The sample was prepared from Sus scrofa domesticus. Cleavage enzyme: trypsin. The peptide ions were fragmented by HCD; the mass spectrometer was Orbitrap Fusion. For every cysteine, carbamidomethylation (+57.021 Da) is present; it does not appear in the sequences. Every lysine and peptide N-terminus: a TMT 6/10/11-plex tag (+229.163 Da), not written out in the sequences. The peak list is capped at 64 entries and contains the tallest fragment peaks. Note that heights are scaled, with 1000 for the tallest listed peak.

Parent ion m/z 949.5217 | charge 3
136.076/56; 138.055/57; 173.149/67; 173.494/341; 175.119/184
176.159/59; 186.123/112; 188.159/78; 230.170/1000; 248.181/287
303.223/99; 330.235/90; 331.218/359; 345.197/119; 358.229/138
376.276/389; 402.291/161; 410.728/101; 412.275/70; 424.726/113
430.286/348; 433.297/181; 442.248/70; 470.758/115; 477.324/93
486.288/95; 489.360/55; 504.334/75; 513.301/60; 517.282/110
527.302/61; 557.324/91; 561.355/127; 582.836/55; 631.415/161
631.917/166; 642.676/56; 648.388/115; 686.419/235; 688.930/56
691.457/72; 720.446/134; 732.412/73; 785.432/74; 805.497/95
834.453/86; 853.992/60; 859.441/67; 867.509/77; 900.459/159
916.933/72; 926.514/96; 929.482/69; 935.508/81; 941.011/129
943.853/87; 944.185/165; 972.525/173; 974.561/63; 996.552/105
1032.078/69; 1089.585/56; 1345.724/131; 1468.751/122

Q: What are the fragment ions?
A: 230.170 [cleaved tag], 376.276 [y1], 631.917 [y7++ 13C], 944.185 [precursor-NH3+++ 13C], 631.415 [y7++], 900.459 [b6], 358.229 [b1], 486.288 [b2], 805.497 [y5], 477.324 [y2], 557.324 [b3], 330.235 [a1], 943.853 [precursor-NH3+++], 785.432 [b5], 691.457 [y4], 688.930 [y8++]

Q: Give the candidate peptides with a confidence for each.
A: QQALDDLQAEEDKVNTLTK, probability 90%

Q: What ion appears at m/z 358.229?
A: The peak at m/z 358.229 belongs to b1, i.e. the first residue (Q), charge 1+.

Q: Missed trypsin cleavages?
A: missed=1; after K13.